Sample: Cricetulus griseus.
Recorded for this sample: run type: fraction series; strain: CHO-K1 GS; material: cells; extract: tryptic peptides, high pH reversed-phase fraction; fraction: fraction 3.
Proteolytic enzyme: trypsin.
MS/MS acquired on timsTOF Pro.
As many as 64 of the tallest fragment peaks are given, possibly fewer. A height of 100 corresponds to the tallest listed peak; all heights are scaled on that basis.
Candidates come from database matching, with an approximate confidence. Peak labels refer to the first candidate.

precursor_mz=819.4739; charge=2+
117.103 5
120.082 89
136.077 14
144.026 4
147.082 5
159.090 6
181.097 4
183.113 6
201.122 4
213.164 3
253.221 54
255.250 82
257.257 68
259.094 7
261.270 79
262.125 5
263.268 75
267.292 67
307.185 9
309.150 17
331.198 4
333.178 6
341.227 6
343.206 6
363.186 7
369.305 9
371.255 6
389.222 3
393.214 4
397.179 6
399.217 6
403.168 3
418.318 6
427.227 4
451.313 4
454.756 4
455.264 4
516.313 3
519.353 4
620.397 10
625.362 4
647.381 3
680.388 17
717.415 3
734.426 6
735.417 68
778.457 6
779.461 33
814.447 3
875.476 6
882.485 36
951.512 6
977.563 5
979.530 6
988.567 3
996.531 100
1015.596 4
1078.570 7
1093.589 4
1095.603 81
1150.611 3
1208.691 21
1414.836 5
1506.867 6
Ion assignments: {"y3 +QAL": 331.198, "b2 +(tmtpro)-LT": 519.353, "b3 +T": 620.397, "b4 +D": 735.417, "b5 +F": 882.485, "b6 +N": 996.531, "b7 +V": 1095.603, "b8 +I": 1208.691, "b11 +VQA": 1506.867, "b4-H2O": 717.415, "b7-NH3": 1078.570, "Imm-F": 120.082}
Proposed sequence: (tmtpro)-LTTDFNVIVQAL
Chance of being right: 0.99
Precursor error: -1.7 ppm
Share of listed intensity explained: 38%
Backbone bonds with an ion: 9 of 11
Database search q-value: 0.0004
Source protein: Lupus La protein homolog (Ssb, G3GU92)
Observed mass: 1636.933 Da
Specificity: one end was not made by the enzyme